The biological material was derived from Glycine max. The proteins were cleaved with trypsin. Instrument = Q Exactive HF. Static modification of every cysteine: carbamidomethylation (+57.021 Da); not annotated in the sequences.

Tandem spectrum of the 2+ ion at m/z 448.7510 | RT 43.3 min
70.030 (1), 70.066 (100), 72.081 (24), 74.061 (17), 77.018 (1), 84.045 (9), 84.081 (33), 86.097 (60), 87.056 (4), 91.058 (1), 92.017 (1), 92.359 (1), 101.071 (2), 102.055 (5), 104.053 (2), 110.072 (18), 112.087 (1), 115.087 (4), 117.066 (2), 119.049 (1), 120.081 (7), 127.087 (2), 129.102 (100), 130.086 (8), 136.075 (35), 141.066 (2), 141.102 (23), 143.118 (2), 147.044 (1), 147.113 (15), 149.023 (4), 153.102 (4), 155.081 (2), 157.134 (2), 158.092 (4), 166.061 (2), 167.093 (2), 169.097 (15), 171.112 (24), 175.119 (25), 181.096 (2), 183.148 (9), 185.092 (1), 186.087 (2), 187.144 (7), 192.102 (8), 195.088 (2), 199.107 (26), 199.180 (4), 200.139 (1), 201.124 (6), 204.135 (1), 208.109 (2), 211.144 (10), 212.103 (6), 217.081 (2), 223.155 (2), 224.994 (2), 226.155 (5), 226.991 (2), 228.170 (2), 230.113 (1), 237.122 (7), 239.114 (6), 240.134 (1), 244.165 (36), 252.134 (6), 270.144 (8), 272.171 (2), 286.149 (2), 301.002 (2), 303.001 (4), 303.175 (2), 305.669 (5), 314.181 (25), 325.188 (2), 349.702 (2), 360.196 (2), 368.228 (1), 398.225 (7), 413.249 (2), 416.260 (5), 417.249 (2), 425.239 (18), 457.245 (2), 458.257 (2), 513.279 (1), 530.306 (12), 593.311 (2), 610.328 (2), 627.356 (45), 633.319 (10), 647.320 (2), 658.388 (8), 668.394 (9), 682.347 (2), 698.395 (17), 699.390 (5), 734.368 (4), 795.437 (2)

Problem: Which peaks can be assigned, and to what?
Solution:
175.119 y1 +R
303.175 y2 +Q
416.260 y3 +I
530.306 y4 +N
627.356 y5 +P
314.181 y5++
698.395 y6 +A
349.702 y6++
795.437 y7 +P
398.225 y7++
199.107 b2 +TP
270.144 b3 +A
158.092 y1-NH3
286.149 y2-NH3
513.279 y4-NH3
610.328 y5-NH3
305.669 y5-NH3++
181.096 b2-H2O
252.134 b3-H2O
74.061 a1
171.112 a2
141.102 int PA-CO
169.097 int PA
212.103 int PN
325.188 int PNI
70.066 immonium P
84.045 immonium Q-NH3
86.097 immonium L/I
87.056 immonium N
101.071 immonium Q
112.087 immonium R-NH3

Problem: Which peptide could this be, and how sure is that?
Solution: {"TPAPNIQR": "99%"}

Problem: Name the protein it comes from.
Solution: Uncharacterized protein (LOC100789438, I1J4B5), residues 91 to 98.

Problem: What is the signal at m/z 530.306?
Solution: m/z 530.306 represents y4, namely the last 4 residues (NIQR), charge 1+.

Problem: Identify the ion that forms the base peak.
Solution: m/z 70.066 is assigned as immonium P, that is, the immonium ion of proline.